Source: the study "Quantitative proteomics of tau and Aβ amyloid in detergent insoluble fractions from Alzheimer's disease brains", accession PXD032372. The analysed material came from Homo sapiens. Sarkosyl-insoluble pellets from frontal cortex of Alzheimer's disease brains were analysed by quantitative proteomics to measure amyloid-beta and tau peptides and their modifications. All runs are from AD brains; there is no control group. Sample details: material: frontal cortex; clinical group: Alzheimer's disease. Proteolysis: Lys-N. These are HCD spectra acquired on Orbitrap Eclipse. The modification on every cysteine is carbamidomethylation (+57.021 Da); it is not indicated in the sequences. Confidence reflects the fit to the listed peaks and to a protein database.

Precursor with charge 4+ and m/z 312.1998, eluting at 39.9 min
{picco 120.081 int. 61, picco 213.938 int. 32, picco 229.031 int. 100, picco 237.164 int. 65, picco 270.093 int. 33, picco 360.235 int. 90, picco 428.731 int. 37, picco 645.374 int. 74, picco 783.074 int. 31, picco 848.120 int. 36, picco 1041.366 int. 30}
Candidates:
- KIRIFDLGRK | possible, 60%
Measured neutral mass: 1244.770 Da
Peaks accounted for: {"360.235": "y3", "237.164": "y4(2+)", "120.081": "Imm-F"}